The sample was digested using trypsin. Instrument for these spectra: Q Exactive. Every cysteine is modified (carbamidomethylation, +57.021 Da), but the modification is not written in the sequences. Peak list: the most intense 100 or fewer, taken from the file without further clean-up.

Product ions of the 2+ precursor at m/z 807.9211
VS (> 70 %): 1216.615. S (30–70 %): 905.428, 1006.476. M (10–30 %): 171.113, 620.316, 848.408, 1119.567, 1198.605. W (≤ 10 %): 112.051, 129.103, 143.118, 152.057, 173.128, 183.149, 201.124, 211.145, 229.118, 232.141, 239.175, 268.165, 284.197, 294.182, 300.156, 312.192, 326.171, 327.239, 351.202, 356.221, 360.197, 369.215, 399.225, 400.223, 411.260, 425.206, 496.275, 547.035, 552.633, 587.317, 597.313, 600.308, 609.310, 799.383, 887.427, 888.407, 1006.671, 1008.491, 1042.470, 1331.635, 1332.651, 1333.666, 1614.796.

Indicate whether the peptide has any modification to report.
Modifications to report: none.

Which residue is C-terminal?
Arginine, R.

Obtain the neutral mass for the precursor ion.
With 1.00728 as the proton mass, (m/z − 1.00728) × 2 = 1613.828 Da.

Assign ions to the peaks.
143.118	a2
171.113	b2
183.149	internal-PL-CO
201.124	internal-LD-CO
211.145	internal-PL
229.118	internal-LD
232.141	y2
284.197	b3
294.182	internal-PLT-H2O
300.156	internal-ALD
312.192	internal-PLT
326.171	internal-LDP
360.197	y3
369.215	internal-PLTG
399.225	b4
496.275	b5
620.316	y5
848.408	y7
888.407	y8-NH3
905.428	y8
1006.476	y9
1119.567	y10
1198.605	y11-H2O
1216.615	y11
1331.635	y12

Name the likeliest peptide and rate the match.
VALDPLTGPMPYQGR (0.99)

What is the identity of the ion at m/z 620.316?
Peak at m/z 620.316, assigned y5: the last 5 residues (PYQGR), charge 1+.

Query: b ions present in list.
b2, b3, b4 and b5.

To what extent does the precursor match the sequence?
The expected m/z is 807.9191, making the error +2.5 ppm.